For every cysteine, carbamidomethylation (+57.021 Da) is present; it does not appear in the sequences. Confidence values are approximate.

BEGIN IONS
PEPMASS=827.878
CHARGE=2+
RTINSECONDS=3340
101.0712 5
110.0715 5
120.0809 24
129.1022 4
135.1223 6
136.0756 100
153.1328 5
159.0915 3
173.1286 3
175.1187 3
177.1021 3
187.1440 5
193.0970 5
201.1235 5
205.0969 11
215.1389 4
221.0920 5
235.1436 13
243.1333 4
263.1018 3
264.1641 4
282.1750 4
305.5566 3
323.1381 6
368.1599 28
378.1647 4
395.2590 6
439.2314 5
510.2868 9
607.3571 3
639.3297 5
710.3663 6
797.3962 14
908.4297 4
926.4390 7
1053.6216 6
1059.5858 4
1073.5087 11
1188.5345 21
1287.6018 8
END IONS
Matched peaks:
153.1328 y1 +K[Label:13C(6)]
282.1750 y2 +E
395.2590 y3 +L
510.2868 y4 +D
639.3297 y5 +E
710.3663 y6 +A
797.3962 y7 +S
926.4390 y8 +E
1073.5087 y9 +F
1188.5345 y10 +D
1287.6018 y11 +V
205.0969 b2 +FG
368.1599 b3 +Y
135.1223 y1-H2O
264.1641 y2-H2O
908.4297 y8-H2O
177.1021 a2
193.0970 GY-CO internal
215.1389 LE-CO internal
221.0920 GY internal
243.1333 LE internal
263.1018 DF internal
378.1647 YVD internal
120.0809 immonium F
136.0756 immonium Y
Candidate sequences:
#1 FGYVDFESAEDLEK[Label:13C(6)] (fairly confident, 90%)
Modified residues: a heavy SILAC label on K14; Monoisotopic mass: 1653.7506 Da; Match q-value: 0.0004; Source protein: Nucleolin (Ncl, P09405); Position in protein: 351-364; Taxon: Mus musculus; Neutral mass: 1653.741 Da

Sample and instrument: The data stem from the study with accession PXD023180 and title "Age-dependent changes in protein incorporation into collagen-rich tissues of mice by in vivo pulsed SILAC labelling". Species sampled: Mus musculus. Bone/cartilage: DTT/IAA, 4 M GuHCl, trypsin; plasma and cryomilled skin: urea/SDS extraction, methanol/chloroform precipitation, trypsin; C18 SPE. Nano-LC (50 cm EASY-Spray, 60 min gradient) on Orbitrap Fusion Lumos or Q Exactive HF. The sample: treatment: pulsed SILAC heavy lysine diet. Cleavage enzyme: trypsin. Peptide fragmentation: HCD.